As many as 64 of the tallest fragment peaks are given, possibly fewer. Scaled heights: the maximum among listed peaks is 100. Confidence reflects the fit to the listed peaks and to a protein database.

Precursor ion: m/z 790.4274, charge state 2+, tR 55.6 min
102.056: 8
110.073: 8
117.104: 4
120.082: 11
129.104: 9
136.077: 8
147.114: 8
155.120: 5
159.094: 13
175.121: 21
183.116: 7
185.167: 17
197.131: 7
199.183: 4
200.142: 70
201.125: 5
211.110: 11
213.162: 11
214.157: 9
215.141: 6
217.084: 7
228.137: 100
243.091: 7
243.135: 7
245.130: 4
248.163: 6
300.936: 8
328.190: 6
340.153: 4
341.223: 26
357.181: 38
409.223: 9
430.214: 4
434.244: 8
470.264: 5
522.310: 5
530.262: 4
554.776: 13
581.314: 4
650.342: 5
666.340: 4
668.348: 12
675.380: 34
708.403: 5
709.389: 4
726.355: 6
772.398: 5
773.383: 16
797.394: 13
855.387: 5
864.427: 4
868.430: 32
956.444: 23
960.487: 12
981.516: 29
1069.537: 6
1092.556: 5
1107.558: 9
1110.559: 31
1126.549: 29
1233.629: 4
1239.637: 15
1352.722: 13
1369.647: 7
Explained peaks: y1 = 175.121; y6 = 726.355; y7 = 855.387; y8 = 956.444; y9 = 1069.537; y10 = 1126.549; y11 = 1239.637; y12 = 1352.722; b2 = 228.137; b3 = 341.223; y10-H2O^2 = 554.776; y12-NH3^2 = 668.348; b2-NH3 = 211.110; a2 = 200.142; internal IT-H2O = 197.131; internal IT = 215.141; internal SE = 217.084; Imm-E = 102.056; Imm-F = 120.082
Peptide call: VQLLGITETSFSER, 0.99
Modified residues: none; Molecular formula: C69H114N18O24; Calculated monoisotopic mass: 1578.8253 Da; Precursor mass error: +9.4 ppm; Cleavages seen: 8 of 13; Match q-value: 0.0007; Source protein: HPr kinase/phosphorylase (hprK, A0AB35FYP4); Observed mass: 1578.840 Da; Order not fixed by the main ion series: V1-Q2, T9-E13

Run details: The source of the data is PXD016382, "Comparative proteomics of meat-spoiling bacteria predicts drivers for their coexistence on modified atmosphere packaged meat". The digesting enzyme was trypsin. Peptides were fragmented with HCD and the spectra were recorded on Q Exactive HF-X.